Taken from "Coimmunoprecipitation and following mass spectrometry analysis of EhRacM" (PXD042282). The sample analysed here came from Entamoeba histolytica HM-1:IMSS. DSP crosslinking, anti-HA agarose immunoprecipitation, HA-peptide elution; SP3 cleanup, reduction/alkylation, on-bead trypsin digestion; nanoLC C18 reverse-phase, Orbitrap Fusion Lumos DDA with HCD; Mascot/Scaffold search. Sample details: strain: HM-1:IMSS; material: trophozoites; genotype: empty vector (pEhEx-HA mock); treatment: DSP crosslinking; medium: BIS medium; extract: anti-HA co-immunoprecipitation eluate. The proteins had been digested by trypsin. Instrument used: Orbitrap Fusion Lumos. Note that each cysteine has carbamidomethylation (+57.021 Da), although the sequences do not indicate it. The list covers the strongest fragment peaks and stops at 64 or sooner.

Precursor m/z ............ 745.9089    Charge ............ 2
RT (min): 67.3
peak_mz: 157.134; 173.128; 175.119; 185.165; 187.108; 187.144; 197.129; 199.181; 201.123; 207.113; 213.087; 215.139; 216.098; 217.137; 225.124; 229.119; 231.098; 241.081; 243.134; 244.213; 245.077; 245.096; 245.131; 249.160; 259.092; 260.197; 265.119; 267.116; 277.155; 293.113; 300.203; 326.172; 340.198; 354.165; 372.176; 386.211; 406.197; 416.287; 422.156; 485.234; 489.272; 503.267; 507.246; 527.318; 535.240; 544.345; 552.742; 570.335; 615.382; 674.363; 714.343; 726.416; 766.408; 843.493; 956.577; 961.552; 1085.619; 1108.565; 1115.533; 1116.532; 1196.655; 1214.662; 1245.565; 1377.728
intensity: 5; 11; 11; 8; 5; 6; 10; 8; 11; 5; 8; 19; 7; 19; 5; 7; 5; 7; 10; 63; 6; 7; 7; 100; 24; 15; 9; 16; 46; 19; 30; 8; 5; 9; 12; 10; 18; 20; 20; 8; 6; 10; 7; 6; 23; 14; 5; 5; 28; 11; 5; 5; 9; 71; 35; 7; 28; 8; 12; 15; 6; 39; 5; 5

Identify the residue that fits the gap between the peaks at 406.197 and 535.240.
gap=129.043; residue=glutamate (E); residue mass=129.043

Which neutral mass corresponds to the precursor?
It comes to 1489.803 Da, via (m/z − 1.00728) × 2.

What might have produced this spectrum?
- LYEEIVEAQGVLK | 99%

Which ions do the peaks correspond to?
201.123 (VE-CO internal) | 215.139 (EI-CO internal) | 225.124 (EI-H2O internal) | 229.119 (VE internal) | 231.098 (EE-CO internal) | 241.081 (EE-H2O internal) | 243.134 (EI internal) | 249.160 (a2) | 259.092 (EE internal) | 260.197 (y2) | 265.119 (YE-CO internal) | 277.155 (b2) | 293.113 (YE internal) | 354.165 (EEI-H2O internal) | 372.176 (EEI internal) | 406.197 (b3) | 416.287 (y4) | 422.156 (YEE internal) | 507.246 (a4) | 527.318 (y5-NH3) | 535.240 (b4) | 544.345 (y5) | 615.382 (y6) | 726.416 (y7-H2O) | 843.493 (y8) | 956.577 (y9) | 1085.619 (y10) | 1115.533 (b10-NH3) | 1116.532 (b10-NH3 isotope) | 1196.655 (y11-H2O) | 1214.662 (y11) | 1377.728 (y12)

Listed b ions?
b2, b3 and b4.